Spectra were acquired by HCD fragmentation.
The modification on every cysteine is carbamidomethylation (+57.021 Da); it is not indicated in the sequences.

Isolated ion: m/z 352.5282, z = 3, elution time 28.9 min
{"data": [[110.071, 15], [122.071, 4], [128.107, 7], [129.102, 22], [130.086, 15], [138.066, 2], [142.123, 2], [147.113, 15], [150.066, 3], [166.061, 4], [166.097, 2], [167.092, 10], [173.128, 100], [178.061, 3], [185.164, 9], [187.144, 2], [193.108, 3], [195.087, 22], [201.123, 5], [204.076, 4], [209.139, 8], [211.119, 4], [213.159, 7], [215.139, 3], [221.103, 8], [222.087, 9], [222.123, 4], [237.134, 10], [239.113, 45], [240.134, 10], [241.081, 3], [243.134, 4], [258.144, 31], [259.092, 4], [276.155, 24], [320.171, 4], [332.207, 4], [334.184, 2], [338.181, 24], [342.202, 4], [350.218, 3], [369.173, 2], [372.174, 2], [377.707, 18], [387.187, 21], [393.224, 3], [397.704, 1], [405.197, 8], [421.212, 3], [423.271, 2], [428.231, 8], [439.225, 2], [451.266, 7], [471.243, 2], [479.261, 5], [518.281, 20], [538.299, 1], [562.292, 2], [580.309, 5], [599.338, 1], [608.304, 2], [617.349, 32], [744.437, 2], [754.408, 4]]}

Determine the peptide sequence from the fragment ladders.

The precursor sits at m/z 352.5282 with charge 3+, so the neutral mass is 1054.563 Da.

With water plus a proton (19.018) as the starting point, the y ladder from the C-terminus reads:
y1 147.113: +128.095 = K
y2 276.155: +129.042 = E
y3 405.197: +129.042 = E
y4 518.281: +113.084 = L/I
y5 617.349: +99.068 = V
y6 754.408: +137.059 = H
Last y ion to MH+: 301.16 = residues not identified by this step

The b ladder begins at 1.007 (a proton) and is read from the N-terminus:
b2 201.123: +200.116 = a gap that could be L/I + S, or T + V
b4 439.225: +238.102 = a gap that could be H + T
b5 538.299: +99.074 = V

From b 201.123, y 754.408 and the neutral mass: 101.05 = T

So far the sequence reads [gap 200.116]THVLEEK, with masses in place of the unread parts. I and L are not distinguished.

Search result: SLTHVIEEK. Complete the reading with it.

200.116 Da is SL, whose residues add up to 200.116.
Calculated mass 1054.566 Da; observed 1054.563 Da.

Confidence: 99%
Matched peaks: 110.071: imm. H; 129.102: y1-H2O; 130.086: y1-NH3; 147.113: y1; 173.128: a2; 185.164: int. VI-CO; 187.144: int. LT-CO; 201.123: b2; 209.139: int. HV-CO; 211.119: int. TH-CO; 213.159: int. VI; 215.139: int. LT; 221.103: int. TH-H2O; 237.134: int. HV; 239.113: int. TH; 241.081: int. EE-H2O; 243.134: int. IE; 258.144: y2-H2O; 259.092: int. EE; 276.155: y2; 320.171: int. THV-H2O; 338.181: int. THV; 342.202: int. VIE; 350.218: int. HVI; 372.174: int. IEE; 377.707: y6(2+); 387.187: y3-H2O; 405.197: y3; 428.231: y7(2+); 439.225: b4; 451.266: int. LTHV; 471.243: int. VIEE; 479.261: int. HVIE; 518.281: y4; 538.299: b5; 599.338: y5-H2O; 617.349: y5; 754.408: y6